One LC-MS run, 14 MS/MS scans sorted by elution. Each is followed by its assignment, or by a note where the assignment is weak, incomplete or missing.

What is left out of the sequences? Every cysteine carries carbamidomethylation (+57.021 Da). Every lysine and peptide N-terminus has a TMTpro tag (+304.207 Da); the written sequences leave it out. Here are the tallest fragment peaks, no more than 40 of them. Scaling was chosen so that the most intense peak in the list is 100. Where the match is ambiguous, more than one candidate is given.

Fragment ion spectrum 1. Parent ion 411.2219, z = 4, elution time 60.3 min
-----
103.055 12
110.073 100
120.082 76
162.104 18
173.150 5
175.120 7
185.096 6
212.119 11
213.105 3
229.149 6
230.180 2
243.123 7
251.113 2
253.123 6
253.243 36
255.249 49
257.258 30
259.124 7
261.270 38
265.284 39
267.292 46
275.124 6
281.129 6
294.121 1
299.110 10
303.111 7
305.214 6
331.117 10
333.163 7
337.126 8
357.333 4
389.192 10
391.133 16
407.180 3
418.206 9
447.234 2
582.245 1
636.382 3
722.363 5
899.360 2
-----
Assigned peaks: none
Likeliest peptide: no confident match

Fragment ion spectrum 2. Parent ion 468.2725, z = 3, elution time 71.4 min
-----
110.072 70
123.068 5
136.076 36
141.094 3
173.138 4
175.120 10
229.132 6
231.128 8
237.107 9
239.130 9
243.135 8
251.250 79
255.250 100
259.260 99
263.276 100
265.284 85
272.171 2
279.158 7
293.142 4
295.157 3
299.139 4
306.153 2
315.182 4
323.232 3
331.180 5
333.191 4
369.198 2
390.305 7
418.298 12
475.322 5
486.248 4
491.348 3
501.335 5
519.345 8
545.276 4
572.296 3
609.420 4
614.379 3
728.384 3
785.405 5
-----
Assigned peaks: y1 (175.120), y2 (272.171), y4 (572.296), y6 (728.384), y7 (785.405), b1 (418.298), b2 (519.345), b2-H2O (501.335), a1 (390.305), a2 (491.348), immonium H (110.072), immonium Y (136.076)
Likeliest peptide: LTVGGVYHPR [85%]
Mods: only the fixed ones; Protein: Glutathione S-transferase 3, mitochondrial (Mgst3, G3HPP3)

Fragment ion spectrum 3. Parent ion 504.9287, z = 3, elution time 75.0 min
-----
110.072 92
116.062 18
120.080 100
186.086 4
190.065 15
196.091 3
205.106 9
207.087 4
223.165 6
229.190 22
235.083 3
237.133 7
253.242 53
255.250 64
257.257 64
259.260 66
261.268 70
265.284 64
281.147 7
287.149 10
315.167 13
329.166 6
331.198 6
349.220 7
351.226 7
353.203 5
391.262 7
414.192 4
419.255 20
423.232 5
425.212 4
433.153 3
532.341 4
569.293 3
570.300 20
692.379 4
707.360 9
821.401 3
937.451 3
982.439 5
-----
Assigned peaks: y3 (423.232), y4 (570.300), y5 (707.360), y6 (821.401), b1 (419.255), b2 (532.341), a1 (391.262), immonium H (110.072), immonium F (120.080)
Likeliest peptide: NICNHFFTR [85%]
Mods: only the fixed ones

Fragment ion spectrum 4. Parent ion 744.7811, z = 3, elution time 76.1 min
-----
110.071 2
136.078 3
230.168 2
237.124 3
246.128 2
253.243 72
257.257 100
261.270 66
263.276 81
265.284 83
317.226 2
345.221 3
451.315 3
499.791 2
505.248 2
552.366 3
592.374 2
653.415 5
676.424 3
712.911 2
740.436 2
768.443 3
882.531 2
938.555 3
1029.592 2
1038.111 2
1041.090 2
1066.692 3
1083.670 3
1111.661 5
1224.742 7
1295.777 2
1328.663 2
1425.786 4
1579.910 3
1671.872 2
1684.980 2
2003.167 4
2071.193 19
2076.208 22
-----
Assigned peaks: y1 (451.315), y2 (552.366), y3 (653.415), y4 (768.443), y6 (938.555), y11 2+ (712.911), b8 2+ (676.424), b10 (1579.910)
Likeliest peptide: AKGTVQTGLDTTK [90%]
Mods: only the fixed ones; Protein: Perilipin-4 (Plin4, A0A3L7HKZ8)

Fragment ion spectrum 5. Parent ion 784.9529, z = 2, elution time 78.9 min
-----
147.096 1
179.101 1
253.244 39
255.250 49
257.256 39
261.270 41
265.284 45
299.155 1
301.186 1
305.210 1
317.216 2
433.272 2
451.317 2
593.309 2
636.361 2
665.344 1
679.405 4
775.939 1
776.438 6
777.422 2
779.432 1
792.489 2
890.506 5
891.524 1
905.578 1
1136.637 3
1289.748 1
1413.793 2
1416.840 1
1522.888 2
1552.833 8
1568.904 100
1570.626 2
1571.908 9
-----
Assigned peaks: y1 (451.317), y3 (679.405), y4 (792.489), y5 (905.578), y7 (1136.637), b1 (433.272), b4 (777.422), b5 (890.506), precursor-NH3 2+ (776.438), precursor (1568.904)
Likeliest peptide: QCALLNNK [90%]
Mods: only the fixed ones; Protein: Leucine-rich PPR motif-containing protein, mitochondrial (Lrpprc, G3GV47)

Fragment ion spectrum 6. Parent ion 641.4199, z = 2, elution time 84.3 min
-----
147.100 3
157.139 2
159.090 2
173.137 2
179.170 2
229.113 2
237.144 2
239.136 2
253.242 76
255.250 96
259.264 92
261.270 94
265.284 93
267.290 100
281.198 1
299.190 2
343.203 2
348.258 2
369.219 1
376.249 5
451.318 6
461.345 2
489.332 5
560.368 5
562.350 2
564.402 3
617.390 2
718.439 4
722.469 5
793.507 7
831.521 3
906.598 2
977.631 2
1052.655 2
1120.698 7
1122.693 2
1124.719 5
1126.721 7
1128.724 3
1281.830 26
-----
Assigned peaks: y1 (451.318), y2 (564.402), y4 (722.469), y5 (793.507), y6 (906.598), b1 (376.249), b2 (489.332), b3 (560.368), b4 (617.390), b5 (718.439), b6 (831.521), a1 (348.258), precursor (1281.830)
Likeliest peptide: AIAGTLK [90%]
Mods: only the fixed ones

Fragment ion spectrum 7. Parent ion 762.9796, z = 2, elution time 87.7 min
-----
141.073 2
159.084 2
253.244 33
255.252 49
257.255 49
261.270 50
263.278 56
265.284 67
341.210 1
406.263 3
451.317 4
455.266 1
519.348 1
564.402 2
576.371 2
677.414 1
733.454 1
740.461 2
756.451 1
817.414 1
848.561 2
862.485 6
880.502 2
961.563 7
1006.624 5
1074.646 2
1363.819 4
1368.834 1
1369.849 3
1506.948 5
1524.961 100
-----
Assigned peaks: y1 (451.317), y2 (564.402), y5 (848.561), y7 (1006.624), b1 (406.263), b2 (519.348), b3 (576.371), b4 (677.414), b6 (862.485), b7 (961.563), b8 (1074.646), precursor (1524.961)
Likeliest peptide: TLGTGQVIK [90%]
Mods: only the fixed ones; Protein: peptidylprolyl isomerase (Fkbp2, A0A9J7GU62)

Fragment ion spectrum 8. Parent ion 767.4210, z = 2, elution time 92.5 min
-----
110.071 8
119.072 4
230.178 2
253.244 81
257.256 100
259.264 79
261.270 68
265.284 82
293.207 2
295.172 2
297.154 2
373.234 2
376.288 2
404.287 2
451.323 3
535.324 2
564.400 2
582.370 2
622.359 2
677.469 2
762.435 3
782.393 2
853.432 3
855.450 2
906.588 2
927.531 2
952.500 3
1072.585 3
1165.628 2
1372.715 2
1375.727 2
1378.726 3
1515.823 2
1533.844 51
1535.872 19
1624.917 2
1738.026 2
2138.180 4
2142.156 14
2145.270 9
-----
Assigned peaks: y1 (451.323), y2 (582.370), b1 (404.287), b2 (535.324), b3 (622.359), b4 (782.393), b5 (853.432), b6 (952.500), a1 (376.288)
Likeliest peptide: VMSCAVMK [90%]
Mods: only the fixed ones; Protein: RNA-binding protein 14 (LOC100757535, A0A061I8L8)

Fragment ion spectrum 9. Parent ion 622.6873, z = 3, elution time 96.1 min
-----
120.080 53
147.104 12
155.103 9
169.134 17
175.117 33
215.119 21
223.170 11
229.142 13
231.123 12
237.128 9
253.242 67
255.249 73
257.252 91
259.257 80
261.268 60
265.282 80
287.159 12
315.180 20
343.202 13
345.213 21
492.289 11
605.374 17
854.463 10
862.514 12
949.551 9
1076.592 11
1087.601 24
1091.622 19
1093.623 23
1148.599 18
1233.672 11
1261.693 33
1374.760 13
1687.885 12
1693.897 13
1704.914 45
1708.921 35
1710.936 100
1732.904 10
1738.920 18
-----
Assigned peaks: y1 (175.117), y4 (492.289), y5 (605.374), y8 (862.514), y9 (949.551), b8 (1148.599), b9 (1261.693), b10 (1374.760), immonium F (120.080)
Likeliest peptide: VRDNQSGSLLFIGR [80%]

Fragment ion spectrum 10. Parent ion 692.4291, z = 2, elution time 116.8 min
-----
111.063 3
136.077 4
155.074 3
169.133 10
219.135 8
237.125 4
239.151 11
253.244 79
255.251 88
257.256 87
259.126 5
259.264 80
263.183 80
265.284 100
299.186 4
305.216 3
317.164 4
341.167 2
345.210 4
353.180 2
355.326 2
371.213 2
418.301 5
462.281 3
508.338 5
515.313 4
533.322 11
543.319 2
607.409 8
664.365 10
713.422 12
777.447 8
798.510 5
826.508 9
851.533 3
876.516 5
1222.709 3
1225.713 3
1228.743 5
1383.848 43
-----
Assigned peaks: y2 (508.338), y3 (607.409), y5 (851.533), b1 (418.301), b2 (533.322), b3 (664.365), b4 (777.447), b5 (876.516), b2-H2O (515.313), precursor (1383.848), intact tag (305.216)
Likeliest peptide: IDMIVGK [20%] or LDMLVGK [20%]
Mass alone cannot separate the I and L versions.

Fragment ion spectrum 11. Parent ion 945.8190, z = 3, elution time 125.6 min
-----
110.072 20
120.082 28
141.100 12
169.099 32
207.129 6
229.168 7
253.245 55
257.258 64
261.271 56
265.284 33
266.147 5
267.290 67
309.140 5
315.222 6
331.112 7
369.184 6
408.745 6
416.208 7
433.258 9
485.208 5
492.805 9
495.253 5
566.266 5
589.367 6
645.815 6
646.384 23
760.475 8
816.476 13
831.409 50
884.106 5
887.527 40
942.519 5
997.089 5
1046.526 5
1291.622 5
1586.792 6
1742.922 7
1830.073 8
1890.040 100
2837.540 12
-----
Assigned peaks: y5 (566.266), y8 (831.409), y8 2+ (416.208), y12 2+ (645.815), b4 (589.367), b5 (646.384), b8 (887.527), int. PPA (266.147), immonium H (110.072), immonium F (120.082)
Likeliest peptide: VGGAGLGAPAAFGQSPFSQPPAAPHQN [90%]
Mods: only the fixed ones; Protein: Far upstream element-binding protein 3 isoform X3 (Fubp3, A0A9J7G9H8)

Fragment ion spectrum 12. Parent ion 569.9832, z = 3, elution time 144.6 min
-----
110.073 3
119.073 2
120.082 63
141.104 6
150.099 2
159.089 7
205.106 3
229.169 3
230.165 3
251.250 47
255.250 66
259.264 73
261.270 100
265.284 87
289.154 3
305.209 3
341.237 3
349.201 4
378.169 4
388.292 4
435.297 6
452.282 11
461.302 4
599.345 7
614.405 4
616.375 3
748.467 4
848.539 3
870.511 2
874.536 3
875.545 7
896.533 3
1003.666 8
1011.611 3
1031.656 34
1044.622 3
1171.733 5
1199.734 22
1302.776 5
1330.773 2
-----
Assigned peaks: y3 (378.169), b1 (452.282), b2 (599.345), b3 (1031.656), b5 (1199.734), b6 (1330.773), a3 (1003.666), a6 (1302.776), int. FKPA (748.467), immonium F (120.082)
Likeliest peptide: FFKPAMPFD [98%]
Mods: only the fixed ones

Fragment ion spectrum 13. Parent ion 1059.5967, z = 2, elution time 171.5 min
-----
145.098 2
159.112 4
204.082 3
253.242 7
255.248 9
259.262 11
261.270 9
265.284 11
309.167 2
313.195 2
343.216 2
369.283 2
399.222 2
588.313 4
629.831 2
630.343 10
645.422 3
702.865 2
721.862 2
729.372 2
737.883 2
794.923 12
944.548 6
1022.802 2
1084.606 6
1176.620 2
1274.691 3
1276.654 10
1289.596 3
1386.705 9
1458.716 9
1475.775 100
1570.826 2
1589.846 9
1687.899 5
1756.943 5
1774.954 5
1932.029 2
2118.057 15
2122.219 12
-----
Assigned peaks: b3 (645.422), b6 (944.548), b9 (1276.654), b11 (1475.775), b13 (1687.899), b14 (1774.954), b10-H2O (1386.705), b11-NH3 (1458.716), b12-H2O (1570.826), b14-H2O (1756.943)
Likeliest peptide: QVINNACATQAIVSVLL [85%]
Mods: only the fixed ones; Protein: Ubiquitin carboxyl-terminal hydrolase (Uchl5, G3HUN1)

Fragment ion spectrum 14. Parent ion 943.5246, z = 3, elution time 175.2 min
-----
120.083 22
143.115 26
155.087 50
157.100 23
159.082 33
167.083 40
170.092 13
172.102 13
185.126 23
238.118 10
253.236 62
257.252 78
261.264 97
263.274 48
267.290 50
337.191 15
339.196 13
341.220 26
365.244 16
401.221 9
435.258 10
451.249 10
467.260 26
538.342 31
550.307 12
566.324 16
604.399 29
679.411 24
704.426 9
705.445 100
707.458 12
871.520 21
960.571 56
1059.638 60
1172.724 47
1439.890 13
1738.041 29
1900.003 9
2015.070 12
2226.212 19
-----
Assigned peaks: b3 (604.399), b4 (705.445), b7 (960.571), b8 (1059.638), b9 (1172.724), b12 (1439.890), b15 (1738.041), b6-H2O (871.520), int. QVI (341.220), int. PGLAQ (467.260)
Likeliest peptide: TVVTPSAVLPGLAQVISAVSAQQSSN [90%]
Mods: only the fixed ones; Protein: Zinc fingers and homeoboxes protein 1 (Zhx1, G3IP36)

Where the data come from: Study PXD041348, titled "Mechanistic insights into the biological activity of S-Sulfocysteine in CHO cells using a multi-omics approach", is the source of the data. Origin (species): Cricetulus griseus. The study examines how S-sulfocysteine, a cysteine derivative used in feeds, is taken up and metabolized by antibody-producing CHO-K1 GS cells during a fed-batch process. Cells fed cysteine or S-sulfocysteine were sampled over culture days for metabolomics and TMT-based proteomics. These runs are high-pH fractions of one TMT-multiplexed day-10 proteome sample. The sample: run type: fraction series; strain: CHO-K1 GS; material: cells; extract: tryptic peptides, high pH reversed-phase fraction; fraction: fraction 4. Digestion enzyme: trypsin. Instrument of acquisition: timsTOF Pro.